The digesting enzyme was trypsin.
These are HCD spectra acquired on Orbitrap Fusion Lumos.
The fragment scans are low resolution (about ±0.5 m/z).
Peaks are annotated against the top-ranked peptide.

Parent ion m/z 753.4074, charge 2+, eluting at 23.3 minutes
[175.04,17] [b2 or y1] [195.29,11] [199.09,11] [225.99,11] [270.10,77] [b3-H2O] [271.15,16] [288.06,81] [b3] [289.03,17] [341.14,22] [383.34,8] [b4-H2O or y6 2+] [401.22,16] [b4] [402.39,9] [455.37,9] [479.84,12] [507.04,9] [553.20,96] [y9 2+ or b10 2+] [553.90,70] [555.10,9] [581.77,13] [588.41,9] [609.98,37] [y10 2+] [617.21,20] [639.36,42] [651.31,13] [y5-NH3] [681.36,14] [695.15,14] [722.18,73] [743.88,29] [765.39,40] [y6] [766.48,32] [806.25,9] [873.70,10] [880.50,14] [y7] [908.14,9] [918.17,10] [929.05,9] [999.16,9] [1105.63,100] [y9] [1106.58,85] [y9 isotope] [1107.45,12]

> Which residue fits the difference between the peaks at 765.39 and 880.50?
The gap equals 115.11 and corresponds to aspartate (D), which has a residue mass of 115.03.

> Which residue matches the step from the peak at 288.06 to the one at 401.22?
The separation is 113.16, consistent with leucine or isoleucine (L/I) at residue mass 113.08.

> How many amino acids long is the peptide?
13 residues in total.

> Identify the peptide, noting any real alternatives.
SSIIPQDPHEVKR
Estimated probability: 99%
Could also be: none in contention